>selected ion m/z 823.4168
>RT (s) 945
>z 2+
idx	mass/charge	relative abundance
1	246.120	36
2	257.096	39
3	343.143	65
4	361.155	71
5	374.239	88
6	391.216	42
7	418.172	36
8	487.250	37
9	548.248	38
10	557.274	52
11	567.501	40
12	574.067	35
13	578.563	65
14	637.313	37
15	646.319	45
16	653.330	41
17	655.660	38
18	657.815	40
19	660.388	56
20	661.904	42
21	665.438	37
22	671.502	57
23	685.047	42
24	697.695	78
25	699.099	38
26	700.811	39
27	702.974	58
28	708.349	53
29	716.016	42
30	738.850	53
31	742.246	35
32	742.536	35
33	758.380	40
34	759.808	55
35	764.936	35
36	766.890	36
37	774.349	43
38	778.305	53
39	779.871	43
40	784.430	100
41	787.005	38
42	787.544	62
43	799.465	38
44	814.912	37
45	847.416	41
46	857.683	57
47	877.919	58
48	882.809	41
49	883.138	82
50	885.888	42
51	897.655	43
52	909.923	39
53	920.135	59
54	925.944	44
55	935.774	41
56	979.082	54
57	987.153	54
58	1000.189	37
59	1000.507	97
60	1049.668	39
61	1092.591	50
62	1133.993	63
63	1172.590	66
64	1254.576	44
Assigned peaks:
784.430: y6
1000.507: y8
374.239: y2
361.155: b3
1172.590: y10
343.143: b3-H2O
557.274: b5-H2O
646.319: b6
1254.576: b12-H2O
Candidate peptides:
1) IC(+57.02)SLTASEGPQQK(+114.04)I, 0.90
Modifications: carbamidomethylation on C2 and a diglycine remnant of ubiquitin on K13 | Formula: C68H116N20O25S | Calculated monoisotopic mass: 1644.8141 Da | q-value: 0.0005 | Protein's organism: Homo sapiens | Measured neutral mass: 1644.819 Da

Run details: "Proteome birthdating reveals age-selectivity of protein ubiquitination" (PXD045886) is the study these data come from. Source organism: Homo sapiens. The study develops proteome birthdating, which barcodes proteins by their time of synthesis with NeuCode isotopic lysine labels, to measure turnover and the age distribution of ubiquitinated proteins in human cells. These two runs are vehicle (DMSO) treated replicates. Conditions of this sample: treatment: vehicle (DMSO). The protease here was trypsin. Instrument: Orbitrap Fusion Lumos (fragmentation by HCD).